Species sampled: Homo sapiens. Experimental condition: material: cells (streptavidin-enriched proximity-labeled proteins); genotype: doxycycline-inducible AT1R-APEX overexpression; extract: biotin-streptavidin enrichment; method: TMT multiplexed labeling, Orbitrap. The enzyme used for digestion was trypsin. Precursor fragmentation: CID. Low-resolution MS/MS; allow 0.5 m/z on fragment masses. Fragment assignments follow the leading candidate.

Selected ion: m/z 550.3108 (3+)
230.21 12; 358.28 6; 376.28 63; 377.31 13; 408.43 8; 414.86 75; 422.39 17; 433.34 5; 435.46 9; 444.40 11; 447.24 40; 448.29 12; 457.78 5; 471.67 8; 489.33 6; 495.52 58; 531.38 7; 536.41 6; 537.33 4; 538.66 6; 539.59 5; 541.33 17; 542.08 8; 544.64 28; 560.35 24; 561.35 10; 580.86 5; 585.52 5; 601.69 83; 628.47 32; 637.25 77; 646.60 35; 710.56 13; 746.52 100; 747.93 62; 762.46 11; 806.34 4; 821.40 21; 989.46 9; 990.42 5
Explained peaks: 746.52 = y4, 637.25 = b9++, 376.28 = y1, 495.52 = b7++ or y6++, 628.47 = b9-H2O++, 560.35 = b3, 377.31 = y1 isotope, 561.35 = b3 isotope, 536.41 = y7-H2O++, 358.28 = y1-H2O
Potential peptides:
1) [TMT6plex]-SENVLMSPWK[TMT6plex] (weak, 60%)
2) anything else (weak, 40%)
Measured neutral mass: 1647.911 Da